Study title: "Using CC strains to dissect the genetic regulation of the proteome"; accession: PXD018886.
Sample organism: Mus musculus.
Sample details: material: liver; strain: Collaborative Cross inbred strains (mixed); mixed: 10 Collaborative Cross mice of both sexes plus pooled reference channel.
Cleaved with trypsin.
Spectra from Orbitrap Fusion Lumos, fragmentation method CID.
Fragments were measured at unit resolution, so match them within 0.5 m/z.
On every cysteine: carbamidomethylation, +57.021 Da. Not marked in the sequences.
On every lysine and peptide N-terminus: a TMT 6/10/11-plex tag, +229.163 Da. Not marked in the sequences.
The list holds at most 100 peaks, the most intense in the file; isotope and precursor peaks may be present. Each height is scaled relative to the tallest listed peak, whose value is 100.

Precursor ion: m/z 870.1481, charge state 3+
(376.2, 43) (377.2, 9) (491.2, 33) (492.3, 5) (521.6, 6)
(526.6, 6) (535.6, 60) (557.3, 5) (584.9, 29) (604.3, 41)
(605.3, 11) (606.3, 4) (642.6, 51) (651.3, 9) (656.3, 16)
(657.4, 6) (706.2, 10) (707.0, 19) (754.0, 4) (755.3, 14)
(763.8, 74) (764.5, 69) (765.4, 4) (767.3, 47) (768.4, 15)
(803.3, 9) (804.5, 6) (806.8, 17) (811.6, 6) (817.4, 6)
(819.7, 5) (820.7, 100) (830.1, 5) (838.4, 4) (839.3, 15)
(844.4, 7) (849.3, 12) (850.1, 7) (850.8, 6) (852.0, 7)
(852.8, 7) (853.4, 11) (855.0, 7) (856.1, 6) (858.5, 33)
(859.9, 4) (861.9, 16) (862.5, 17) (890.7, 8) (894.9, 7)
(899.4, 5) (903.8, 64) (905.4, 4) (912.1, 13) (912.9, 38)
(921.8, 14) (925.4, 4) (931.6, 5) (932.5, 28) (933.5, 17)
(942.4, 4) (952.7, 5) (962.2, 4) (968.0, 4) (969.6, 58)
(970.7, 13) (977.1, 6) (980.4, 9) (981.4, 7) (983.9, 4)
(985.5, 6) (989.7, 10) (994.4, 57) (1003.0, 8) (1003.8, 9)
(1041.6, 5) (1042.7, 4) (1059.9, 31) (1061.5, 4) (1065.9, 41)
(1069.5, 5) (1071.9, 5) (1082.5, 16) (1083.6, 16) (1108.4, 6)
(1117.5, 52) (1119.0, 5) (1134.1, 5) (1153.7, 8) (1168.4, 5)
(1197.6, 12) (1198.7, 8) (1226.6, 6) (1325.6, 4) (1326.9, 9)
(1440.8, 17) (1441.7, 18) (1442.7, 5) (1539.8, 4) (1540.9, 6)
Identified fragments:
* 376.2 = y1 +K
* 491.2 = y2 +D
* 604.3 = y3 +L
* 767.3 = y4 +Y
* 969.6 = y6 +TT
* 1082.5 = y7 +L
* 1197.6 = y8 +D
* 1325.6 = y9 +Q
* 1440.8 = y10 +D
* 1539.8 = y11 +V
* 839.3 = y12^2+ +H
* 903.8 = y13^2+ +E
* 977.1 = y14^2+ +F
* 557.3 = b3 +LTL
* 656.3 = b4 +V
* 803.3 = b5 +F
* 932.5 = b6 +E
* 1069.5 = b7 +H
* 535.6 = b7^2+
* 584.9 = b8^2+ +V
* 642.6 = b9^2+ +D
* 706.2 = b10^2+ +Q
* 763.8 = b11^2+ +D
* 820.7 = b12^2+ +L
* 921.8 = b14^2+ +TT
* 1003.0 = b15^2+ +Y
* 1059.9 = b16^2+ +L
* 1117.5 = b17^2+ +D
* 861.9 = b13-18^2+
* 377.2 = y1 M+1
* 492.3 = y2 M+1
* 605.3 = y3 M+1
* 657.4 = b4 M+1
* 768.4 = y4 M+1
* 933.5 = b6 M+1
* 970.7 = y6 M+1
* 1198.7 = y8 M+1
* 1441.7 = y10 M+1
Putative peptide: LTLVFEHVDQDLTTYLDK (confident, 99%)
Calculated monoisotopic mass: 2607.4202 Da
Mass error: +0.9 ppm
Intensity explained: 60%
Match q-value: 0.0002
From protein: Cyclin-dependent kinase 6 (Cdk6, Q64261)
Position in protein: 94-111
Taxon: Mus musculus
Observed mass: 2607.422 Da